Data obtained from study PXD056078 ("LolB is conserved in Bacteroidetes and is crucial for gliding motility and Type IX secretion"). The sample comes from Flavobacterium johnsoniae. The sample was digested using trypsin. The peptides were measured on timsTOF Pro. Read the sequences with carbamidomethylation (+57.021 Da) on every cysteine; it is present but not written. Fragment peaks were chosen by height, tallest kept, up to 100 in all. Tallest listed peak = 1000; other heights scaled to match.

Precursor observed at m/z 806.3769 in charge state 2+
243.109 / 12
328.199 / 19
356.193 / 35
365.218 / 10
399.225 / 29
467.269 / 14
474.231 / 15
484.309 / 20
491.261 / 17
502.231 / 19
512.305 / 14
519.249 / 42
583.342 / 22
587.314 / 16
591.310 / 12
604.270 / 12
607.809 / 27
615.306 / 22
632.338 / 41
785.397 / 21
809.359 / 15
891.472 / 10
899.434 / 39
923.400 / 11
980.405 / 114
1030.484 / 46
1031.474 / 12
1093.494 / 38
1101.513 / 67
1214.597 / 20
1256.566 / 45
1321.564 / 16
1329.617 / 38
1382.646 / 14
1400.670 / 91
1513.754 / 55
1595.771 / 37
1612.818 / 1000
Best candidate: AGNIYIGDFGNNDNK, probability 0.90
Modifications: none
Calculated mass: 1610.7325 Da
Intensity explained: 21%
Cleavages seen: 6 of 14
Observed mass: 1610.739 Da
Stretches of unproven order: A1-N3, D8-G10, N11-K15
Fragment ions:
y5	604.270
y8	923.400
y9	980.405
y10	1093.494
y11	1256.566
b3	243.109
b4	356.193
b5	519.249
b6	632.338
b5-NH3	502.231
b6-NH3	615.306
a4	328.199
a5	491.261